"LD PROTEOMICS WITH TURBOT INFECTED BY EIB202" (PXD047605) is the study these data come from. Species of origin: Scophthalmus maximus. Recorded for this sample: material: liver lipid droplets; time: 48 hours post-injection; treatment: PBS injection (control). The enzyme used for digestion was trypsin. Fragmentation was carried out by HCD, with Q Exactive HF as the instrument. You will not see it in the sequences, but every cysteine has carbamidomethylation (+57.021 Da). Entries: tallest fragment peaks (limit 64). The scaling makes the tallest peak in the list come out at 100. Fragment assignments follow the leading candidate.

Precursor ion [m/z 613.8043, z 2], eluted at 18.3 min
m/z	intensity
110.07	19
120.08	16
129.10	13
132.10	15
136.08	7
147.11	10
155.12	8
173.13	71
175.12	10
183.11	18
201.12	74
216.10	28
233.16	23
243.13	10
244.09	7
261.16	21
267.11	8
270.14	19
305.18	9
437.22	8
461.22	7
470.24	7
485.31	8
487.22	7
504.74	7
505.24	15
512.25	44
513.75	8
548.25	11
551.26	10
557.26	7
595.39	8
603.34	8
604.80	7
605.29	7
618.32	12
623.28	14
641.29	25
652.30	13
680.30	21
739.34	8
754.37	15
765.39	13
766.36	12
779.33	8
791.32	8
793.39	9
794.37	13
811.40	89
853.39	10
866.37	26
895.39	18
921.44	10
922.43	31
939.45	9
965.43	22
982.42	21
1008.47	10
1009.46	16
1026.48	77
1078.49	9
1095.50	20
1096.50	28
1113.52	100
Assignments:
132.10,y1
512.25,y4
641.29,y5
754.37,y6
811.40,y7
939.45,y8
1026.48,y9
513.75,y9++
1113.52,y10
557.26,y10++
201.12,b2
1095.50,b10
548.25,b10++
243.13,y2-H2O
623.28,y5-H2O
793.39,y7-H2O
794.37,y7-NH3
921.44,y8-H2O
922.43,y8-NH3
461.22,y8-H2O++
1008.47,y9-H2O
1009.46,y9-NH3
504.74,y9-H2O++
505.24,y9-NH3++
1096.50,y10-NH3
183.11,b2-H2O
270.14,b3-H2O
1078.49,b10-NH3
173.13,a2
604.80,parent-H2O++
605.29,parent-NH3++
216.10,int SQ
244.09,int NE
267.11,int EH
437.22,int GLEH
110.07,immonium H
Best match: ISSQGLEHNEL
Confidence: 0.99
Mods: none | Formula: C51H83N15O20 | Error: +0.1 ppm | Intensity explained: 71% | Cleavages seen: 8 of 10 | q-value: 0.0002 | Measured neutral mass: 1225.594 Da | Residues the ladder does not order: H8-E10
Likely co-fragmented peptide: LFVSGACDASAK, charge 2, m/z 613.30; its peaks: y1 147.11, b2 261.16, y3 305.18, y8 779.33, y9 866.37, y10 965.43